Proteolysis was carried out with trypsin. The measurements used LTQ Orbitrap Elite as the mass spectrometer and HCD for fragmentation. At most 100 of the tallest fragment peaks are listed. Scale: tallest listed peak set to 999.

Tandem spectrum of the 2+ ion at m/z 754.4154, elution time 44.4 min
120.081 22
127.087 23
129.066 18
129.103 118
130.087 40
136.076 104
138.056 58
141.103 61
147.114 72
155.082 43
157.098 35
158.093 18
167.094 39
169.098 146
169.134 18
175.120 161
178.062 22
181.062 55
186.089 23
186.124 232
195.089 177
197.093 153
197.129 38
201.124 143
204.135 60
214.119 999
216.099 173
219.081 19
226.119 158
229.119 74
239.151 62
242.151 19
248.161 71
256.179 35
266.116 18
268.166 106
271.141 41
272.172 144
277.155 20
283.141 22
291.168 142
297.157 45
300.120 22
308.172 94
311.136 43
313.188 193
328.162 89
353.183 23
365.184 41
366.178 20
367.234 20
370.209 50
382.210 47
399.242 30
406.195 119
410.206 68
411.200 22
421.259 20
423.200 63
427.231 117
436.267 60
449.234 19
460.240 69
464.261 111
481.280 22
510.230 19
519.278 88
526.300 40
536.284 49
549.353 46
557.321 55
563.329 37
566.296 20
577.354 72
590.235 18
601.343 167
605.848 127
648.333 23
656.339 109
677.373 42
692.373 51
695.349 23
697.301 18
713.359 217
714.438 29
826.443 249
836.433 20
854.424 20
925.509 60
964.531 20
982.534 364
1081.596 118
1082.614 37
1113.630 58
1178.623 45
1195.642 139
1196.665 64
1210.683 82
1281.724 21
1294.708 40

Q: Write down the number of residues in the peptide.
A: The peptide has 15 residues.

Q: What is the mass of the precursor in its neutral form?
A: 1506.816 Da. Working: subtract the proton mass 1.00728 from the m/z, then multiply by 2.

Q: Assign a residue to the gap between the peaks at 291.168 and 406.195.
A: For a gap of 115.027, the match is aspartate (D), with residue mass 115.027.

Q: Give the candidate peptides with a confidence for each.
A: VNVNVGVLGHIDSGK - confident

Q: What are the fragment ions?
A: 214.119 b2; 982.534 y10; 826.443 y8; 186.124 a2; 713.359 y7; 313.188 b3; 195.089 GH internal; 197.093 b2-17; 201.124 ID-28 internal; 291.168 y3; 1195.642 y12; 406.195 y4; 129.103 y1-18; 1081.596 y11; 427.231 b4; 656.339 y6; 308.172 LGH internal; 328.162 NVN internal; 519.278 y5; 229.119 ID internal; 147.114 y1; 410.206 b4-17; 423.200 GHID internal; 204.135 y2; 925.509 y9; 370.209 VNVG internal; 1178.623 y12-17; 271.141 NVG internal; 526.300 b5; 1294.708 y13; 130.087 y1-17; 167.094 GH-28 internal; 157.098 VG internal; 695.349 y7-18; 421.259 LGHI internal; 366.178 HID internal; 566.296 b6-17; 964.531 y10-18

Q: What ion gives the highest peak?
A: m/z 214.119 is identified as b2, representing the first 2 residues (VN), charge 1+.

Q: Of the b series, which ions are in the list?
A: b2, b3, b4 and b5.

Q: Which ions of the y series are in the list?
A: y1, y2, y3, y4, y5, y6, y7, y8, y9, y10, y11, y12 and y13.

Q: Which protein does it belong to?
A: Selenocysteine-specific elongation factor (EEFSEC, P57772), residues 6 to 20.